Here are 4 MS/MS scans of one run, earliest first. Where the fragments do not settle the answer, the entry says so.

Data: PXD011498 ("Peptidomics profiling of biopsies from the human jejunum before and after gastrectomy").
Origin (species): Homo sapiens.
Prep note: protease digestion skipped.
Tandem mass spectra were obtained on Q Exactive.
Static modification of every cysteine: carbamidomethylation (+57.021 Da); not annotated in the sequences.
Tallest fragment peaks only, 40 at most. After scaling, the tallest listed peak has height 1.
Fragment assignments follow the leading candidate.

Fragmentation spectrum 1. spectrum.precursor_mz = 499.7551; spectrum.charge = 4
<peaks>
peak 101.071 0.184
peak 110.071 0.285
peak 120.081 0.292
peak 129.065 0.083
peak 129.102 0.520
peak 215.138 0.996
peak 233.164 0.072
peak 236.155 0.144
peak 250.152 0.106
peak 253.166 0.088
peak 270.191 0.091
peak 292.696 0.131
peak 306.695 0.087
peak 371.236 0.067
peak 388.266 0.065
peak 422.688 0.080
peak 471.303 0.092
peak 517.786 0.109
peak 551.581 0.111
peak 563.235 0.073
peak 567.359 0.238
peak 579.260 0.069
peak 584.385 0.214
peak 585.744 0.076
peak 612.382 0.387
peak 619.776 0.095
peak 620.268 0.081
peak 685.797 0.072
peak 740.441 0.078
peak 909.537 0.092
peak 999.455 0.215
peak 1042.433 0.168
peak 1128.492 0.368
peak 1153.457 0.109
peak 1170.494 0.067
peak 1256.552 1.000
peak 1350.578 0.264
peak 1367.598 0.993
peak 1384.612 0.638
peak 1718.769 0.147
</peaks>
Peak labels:
y2	215.138
y9	1128.492
y10	1256.552
y11	1384.612
b2	270.191
b3	371.236
b4²⁺	250.152
b5	612.382
b5²⁺	306.695
b6	740.441
y10-H2O²⁺	619.776
y10-NH3²⁺	620.268
y11-NH3	1367.598
b2-NH3	253.166
a5	584.385
imm(Q)	101.071
imm(H)	110.071
Sequence: LRTQIQQMNRQCSHPV [fairly confident]
PTMs: only the fixed ones; Chemical formula: C81H138N30O25S2; Error: +1.1 ppm; Precursor neutral mass: 1994.991 Da

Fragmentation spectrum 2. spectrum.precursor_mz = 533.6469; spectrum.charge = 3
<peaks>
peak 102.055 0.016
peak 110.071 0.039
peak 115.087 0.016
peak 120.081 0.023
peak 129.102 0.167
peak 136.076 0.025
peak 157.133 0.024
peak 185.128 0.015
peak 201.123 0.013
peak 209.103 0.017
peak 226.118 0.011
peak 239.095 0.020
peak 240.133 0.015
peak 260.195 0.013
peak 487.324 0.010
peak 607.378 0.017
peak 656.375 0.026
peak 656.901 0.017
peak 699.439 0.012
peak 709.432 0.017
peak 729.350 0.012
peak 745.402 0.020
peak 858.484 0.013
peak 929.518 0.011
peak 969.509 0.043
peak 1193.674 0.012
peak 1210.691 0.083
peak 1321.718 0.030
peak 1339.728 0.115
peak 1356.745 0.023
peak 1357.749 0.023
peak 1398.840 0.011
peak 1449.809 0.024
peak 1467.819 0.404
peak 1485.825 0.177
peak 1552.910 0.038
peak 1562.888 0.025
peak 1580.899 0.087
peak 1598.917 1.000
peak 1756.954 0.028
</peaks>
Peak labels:
y2	260.195
y11	1398.840
b8	969.509
b10	1210.691
b11	1339.728
b12	1467.819
b10-NH3	1193.674
b11-H2O	1321.718
b12-H2O	1449.809
p	1598.917
imm(E)	102.055
Sequence: AEREIVRDIKEKL [fairly confident]
PTMs: none; Chemical formula: C69H123N21O22; Error: +2.3 ppm; Precursor neutral mass: 1597.919 Da

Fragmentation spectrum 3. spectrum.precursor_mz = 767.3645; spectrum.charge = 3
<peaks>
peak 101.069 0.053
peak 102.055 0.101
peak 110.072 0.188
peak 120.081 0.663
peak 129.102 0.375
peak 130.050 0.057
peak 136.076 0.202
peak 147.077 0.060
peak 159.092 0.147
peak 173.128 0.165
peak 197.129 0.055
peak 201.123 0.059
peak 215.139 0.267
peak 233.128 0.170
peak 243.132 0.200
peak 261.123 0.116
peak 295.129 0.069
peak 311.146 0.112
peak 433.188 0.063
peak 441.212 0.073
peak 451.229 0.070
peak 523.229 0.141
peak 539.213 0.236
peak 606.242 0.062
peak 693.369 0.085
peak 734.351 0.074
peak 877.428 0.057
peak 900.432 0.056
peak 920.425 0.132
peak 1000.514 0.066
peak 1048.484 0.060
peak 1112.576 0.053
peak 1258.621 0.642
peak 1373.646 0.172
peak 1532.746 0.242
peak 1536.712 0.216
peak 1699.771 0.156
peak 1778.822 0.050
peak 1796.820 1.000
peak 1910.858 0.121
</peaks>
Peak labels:
y2	295.129
y6	734.351
y7	920.425
y8	1048.484
y10	1258.621
y11	1373.646
y12	1536.712
y13	1699.771
y14	1796.820
y15	1910.858
b2	243.132
y1-H2O	130.050
y14-H2O	1778.822
a1	102.055
a2	215.139
internal-PY-CO	233.128
internal-PY	261.123
internal-PYYD	539.213
imm(H)	110.072
imm(F)	120.081
imm(Y)	136.076
imm(W)	159.092
Sequence: ELFNPYYDPLQWKSSHFE [fairly confident]
PTMs: none; Chemical formula: C110H146N24O31; Error: +5.7 ppm; Precursor neutral mass: 2299.072 Da

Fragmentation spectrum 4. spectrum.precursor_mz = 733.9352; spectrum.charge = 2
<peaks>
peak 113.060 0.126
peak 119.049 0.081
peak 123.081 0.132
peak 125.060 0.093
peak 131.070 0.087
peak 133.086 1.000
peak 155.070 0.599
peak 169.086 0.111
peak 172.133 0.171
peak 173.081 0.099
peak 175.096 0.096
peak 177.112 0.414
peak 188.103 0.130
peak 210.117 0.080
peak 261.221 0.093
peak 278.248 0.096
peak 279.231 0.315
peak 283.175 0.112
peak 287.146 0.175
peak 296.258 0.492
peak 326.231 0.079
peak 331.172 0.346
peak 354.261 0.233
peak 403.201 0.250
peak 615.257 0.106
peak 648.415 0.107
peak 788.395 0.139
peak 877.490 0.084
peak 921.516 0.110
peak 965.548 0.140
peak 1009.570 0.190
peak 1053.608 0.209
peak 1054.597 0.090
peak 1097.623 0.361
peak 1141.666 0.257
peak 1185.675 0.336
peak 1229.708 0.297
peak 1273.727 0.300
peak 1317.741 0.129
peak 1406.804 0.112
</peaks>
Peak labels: -
Sequence: unidentified
Precursor neutral mass: 1465.856 Da